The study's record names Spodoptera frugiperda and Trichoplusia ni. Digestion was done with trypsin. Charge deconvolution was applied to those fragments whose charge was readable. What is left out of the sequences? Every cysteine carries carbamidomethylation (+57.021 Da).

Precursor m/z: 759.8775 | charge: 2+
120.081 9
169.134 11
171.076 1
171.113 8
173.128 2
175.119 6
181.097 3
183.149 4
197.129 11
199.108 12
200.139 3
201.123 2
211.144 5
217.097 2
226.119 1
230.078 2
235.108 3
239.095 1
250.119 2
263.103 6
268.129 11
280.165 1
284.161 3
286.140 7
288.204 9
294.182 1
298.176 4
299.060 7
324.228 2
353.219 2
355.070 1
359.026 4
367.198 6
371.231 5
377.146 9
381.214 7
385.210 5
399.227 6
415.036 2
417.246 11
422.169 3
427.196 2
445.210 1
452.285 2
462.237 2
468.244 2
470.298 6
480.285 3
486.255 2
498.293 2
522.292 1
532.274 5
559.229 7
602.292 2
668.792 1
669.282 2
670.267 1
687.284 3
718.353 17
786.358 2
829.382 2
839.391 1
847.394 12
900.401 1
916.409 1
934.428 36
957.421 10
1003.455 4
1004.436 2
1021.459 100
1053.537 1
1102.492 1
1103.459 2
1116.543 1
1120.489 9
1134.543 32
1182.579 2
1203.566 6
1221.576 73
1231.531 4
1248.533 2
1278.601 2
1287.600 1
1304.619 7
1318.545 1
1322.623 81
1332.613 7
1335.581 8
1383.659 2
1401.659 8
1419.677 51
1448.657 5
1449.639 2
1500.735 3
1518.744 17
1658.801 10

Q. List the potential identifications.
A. VPTSLSSEWDELR (prob. 0.99)

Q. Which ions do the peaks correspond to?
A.
169.134	a2
171.113	internal PT-CO
173.128	internal SL-CO
175.119	y1
181.097	internal PT-H2O
197.129	b2
199.108	internal PT
201.123	internal SL
268.129	internal PTS-H2O
280.165	b3-H2O
286.140	internal PTS
288.204	y2
298.176	b3
367.198	b4-H2O
385.210	b4
399.227	internal PTSL
417.246	y3
470.298	a5
480.285	b5-H2O
486.255	internal PTSLS
498.293	b5
532.274	y4
602.292	y10-H2O 2+
718.353	y5
829.382	y6-H2O
847.394	y6
916.409	y7-H2O
934.428	y7
1003.455	y8-H2O
1004.436	y8-NH3
1021.459	y8
1116.543	y9-H2O
1134.543	y9
1203.566	y10-H2O
1221.576	y10
1304.619	y11-H2O
1322.623	y11
1401.659	y12-H2O
1419.677	y12
1518.744	precursor

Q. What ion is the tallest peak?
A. m/z: 1021.459 | Ion: y8 | Description: the last 8 residues (SSEWDELR), charge 1+